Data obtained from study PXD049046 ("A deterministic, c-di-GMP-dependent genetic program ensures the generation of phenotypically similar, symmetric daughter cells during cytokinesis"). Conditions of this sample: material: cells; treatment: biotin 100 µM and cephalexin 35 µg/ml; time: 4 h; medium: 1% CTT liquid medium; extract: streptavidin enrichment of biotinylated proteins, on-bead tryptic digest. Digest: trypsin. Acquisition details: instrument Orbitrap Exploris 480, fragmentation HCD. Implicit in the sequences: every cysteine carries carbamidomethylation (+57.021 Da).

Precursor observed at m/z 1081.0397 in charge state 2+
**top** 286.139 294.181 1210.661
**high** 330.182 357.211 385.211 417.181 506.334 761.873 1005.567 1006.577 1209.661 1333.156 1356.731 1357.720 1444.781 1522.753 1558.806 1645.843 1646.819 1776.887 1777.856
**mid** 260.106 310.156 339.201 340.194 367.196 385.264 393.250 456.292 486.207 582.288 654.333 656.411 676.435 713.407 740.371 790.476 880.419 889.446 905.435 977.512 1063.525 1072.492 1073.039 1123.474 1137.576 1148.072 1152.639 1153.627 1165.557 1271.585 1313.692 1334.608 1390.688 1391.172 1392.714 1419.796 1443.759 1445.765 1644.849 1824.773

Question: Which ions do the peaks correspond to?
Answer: y(2) at 294.181, y(3) at 393.250, y(4) at 506.334, y(6) at 676.435, y(7) at 790.476, y(10) at 1005.567, y(11) at 1152.639, y(12) at 1209.661, y(13) at 1356.731, y(14) at 1443.759, y(15) at 1558.806, y(16) at 1645.843, y(17) at 1776.887, b(3) at 286.139, b(4) at 385.211, y(17)-NH3++ at 880.419, b(4)-H2O at 367.196, a(4) at 357.211, DAVM internal at 417.181, y(10) M+1 at 1006.577

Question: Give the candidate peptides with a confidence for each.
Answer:
* VDAVMSN(+0.98)SFGFGGTNAVLVFK (95%)